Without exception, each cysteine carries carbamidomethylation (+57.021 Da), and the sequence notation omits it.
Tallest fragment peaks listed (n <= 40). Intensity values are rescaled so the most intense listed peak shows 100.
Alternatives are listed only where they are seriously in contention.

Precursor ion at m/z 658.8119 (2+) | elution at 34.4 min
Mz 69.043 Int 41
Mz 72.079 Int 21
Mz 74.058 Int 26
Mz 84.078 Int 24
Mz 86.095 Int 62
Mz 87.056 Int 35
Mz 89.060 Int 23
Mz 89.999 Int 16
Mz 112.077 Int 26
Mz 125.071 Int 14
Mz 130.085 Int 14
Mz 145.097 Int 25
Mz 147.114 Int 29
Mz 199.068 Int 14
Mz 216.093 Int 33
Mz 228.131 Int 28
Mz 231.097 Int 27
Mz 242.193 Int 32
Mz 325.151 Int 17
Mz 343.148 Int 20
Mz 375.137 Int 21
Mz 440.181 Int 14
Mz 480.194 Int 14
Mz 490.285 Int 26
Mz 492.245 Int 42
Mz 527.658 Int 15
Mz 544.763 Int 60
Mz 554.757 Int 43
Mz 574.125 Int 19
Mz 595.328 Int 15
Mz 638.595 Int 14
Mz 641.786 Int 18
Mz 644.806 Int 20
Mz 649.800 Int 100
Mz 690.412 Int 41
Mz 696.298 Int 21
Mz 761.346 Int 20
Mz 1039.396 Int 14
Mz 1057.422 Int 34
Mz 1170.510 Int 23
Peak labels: 147.114 is y1 +K; 490.285 is y4 +TEL; 544.763 is y9 2+; 696.298 is b6; 1057.422 is b9 +MTE; 1170.510 is b10 +L; 130.085 is y1-NH3; 325.151 is b3-H2O; 1039.396 is b9-H2O; 649.800 is p-H2O 2+; 72.079 is imm V; 86.095 is imm L/I; 87.056 is imm N
Possible identities:
1. [+27.9949]-VTNSEHMTELK - 0.70
2. VT[+27.9949]NSEHMTELK - 0.15
The fragments leave the site open.

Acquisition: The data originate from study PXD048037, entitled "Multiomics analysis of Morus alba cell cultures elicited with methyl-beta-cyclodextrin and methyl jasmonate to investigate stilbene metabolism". The biological source of the sample is Morus alba. Experimental condition: material: suspension culture cells; extract: total protein, phenol extraction, tryptic digest; time: 72 h. Peptides were generated by digestion with trypsin. The peptide ions were fragmented by CID; the mass spectrometer was 6550 iFunnel Q-TOF LC/MS.